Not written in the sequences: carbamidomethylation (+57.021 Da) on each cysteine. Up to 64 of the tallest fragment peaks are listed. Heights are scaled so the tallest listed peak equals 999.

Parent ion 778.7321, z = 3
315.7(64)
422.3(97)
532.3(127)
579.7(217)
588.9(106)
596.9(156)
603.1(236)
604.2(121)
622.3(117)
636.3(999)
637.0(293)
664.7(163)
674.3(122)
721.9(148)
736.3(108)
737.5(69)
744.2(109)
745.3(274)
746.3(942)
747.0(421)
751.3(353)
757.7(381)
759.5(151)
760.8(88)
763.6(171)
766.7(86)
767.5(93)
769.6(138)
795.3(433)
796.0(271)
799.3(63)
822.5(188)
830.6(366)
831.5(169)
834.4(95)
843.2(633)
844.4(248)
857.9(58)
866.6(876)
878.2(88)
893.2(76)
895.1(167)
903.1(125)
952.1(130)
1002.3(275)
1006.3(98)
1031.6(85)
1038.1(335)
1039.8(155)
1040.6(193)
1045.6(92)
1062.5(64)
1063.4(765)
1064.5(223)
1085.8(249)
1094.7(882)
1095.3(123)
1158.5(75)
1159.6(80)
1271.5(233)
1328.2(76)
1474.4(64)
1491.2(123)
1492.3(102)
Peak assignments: y11++ = 532.3, b10++ or y12-H2O++ = 579.7, y12++ = 588.9, y6 = 603.1, y6 isotope = 604.2, b11++ = 636.3, b12++ = 664.7, y7 = 674.3, b13++ = 721.9, y8 = 745.3, b14++ = 795.3, b15++ = 830.6, b16++ = 866.6, b17++ = 895.1, b18++ = 952.1, b19++ = 1002.3, y10 = 1006.3, b20++ = 1038.1, y20++ = 1039.8, y11 = 1063.4, y11 isotope = 1064.5, b21++ = 1094.7, b10 = 1158.5, b11 = 1271.5
Rank 1: RVPPM[Dioxidation]FVPMAIGNM[Oxidation]AAGNTAIK
Probability correct: 50%
Lower-ranked matches: RVPPMFVPM[Dioxidation]AIGNM[Oxidation]AAGNTAIK [30%]
Too few site-determining ions to place the modification firmly.
From protein: 3-oxoacyl-[acyl-carrier-protein] synthase 2 (C8U37_10974, A0A2T5IKG9) | Position in protein: 127-148 | Precursor neutral mass: 2333.174 Da

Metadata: The sample under study is from Trichococcus patagoniensis. Recorded for this sample: strain: DSM 18806T; material: cells; treatment: growth at 30 °C; extract: French press lysate, in-gel tryptic digest; fraction: gel slice b. For digestion, trypsin was used. Which instrument and fragmentation? LTQ Orbitrap and CID. MS2 resolution: low (0.5 m/z tolerance).